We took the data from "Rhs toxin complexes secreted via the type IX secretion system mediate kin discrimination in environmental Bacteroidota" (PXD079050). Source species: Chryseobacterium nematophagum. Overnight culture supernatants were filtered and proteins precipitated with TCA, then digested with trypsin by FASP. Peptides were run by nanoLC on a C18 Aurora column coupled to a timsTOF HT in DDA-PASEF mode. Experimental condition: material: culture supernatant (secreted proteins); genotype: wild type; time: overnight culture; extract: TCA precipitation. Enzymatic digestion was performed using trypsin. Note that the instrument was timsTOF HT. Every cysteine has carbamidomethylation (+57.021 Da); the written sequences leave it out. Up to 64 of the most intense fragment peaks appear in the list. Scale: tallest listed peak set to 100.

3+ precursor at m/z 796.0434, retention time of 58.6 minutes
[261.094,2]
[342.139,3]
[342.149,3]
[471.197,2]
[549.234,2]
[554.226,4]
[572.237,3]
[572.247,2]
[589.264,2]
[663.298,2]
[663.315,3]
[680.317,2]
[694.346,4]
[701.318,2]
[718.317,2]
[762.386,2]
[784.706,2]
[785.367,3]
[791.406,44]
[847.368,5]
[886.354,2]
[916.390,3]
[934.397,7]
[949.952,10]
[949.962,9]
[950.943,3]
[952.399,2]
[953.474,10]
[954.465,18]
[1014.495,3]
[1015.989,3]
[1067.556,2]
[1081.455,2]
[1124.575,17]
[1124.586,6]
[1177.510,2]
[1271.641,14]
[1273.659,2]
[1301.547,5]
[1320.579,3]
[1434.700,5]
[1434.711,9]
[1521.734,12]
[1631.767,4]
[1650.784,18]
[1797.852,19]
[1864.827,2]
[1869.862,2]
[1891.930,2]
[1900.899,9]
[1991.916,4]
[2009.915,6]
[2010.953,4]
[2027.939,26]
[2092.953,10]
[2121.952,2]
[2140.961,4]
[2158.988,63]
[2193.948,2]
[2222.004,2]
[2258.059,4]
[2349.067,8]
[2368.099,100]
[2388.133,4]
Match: QVMETFESYFGLYPFRDEK, 99%
Modified residues: none
Error: +4.0 ppm
Share of listed intensity explained: 58%
Backbone bonds with an ion: 14 of 18
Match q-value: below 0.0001
Identified fragments: b3-NH3 (342.149), b4-NH3 (471.197), b5-NH3 (572.237), b5 (589.264), y5 (694.346), b6-H2O (718.317), y6 (791.406), b7-H2O (847.368), b8-H2O (934.397), y15++ (949.952), b8 (952.399), y7 (954.465), y8 (1067.556), y9 (1124.575), y10 (1271.641), b11-H2O (1301.547), y11 (1434.700), y12 (1521.734), y13 (1650.784), y14 (1797.852), y16-H2O (2009.915), y16 (2027.939), b17-H2O (2092.953), y17-H2O (2140.961), y17 (2158.988), b18-H2O (2222.004), y18 (2258.059)